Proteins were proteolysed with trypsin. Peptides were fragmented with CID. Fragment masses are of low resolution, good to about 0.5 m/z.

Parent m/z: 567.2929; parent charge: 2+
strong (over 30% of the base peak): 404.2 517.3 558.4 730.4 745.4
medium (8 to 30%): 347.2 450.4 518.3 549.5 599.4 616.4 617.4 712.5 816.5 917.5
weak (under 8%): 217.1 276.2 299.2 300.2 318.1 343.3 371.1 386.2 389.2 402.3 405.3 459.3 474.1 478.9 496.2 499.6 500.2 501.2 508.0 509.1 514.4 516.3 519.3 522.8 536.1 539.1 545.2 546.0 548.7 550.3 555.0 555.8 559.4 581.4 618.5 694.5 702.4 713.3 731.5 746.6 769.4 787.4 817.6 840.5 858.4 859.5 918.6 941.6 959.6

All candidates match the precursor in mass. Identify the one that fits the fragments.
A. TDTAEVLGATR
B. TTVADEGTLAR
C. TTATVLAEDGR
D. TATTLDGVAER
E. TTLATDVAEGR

Option: A; peptide: TDTAEVLGATR. Per candidate, the matched b and y ions number 19 for A, 4 for B, 5 for C, 3 for D and 3 for E.

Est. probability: 99%
Peak annotations:
- b2, 217.1
- y2, 276.2
- b3-18, 300.2
- b3, 318.1
- y3, 347.2
- b4-18, 371.1
- b4, 389.2
- y4, 404.2
- y4 isotope, 405.3
- y9-18^2+, 450.4
- y9^2+, 459.3
- y5, 517.3
- precursor-18^2+, 558.4
- y6-17, 599.4
- y6, 616.4
- a7, 702.4
- b7-18, 712.5
- b7-18 isotope, 713.3
- b7, 730.4
- b7 isotope, 731.5
- y7, 745.4
- y7 isotope, 746.6
- b8-18, 769.4
- b8, 787.4
- y8, 816.5
- y8 isotope, 817.6
- b9-18, 840.5
- b9, 858.4
- b9 isotope, 859.5
- y9, 917.5
- y9 isotope, 918.6
- b10, 959.6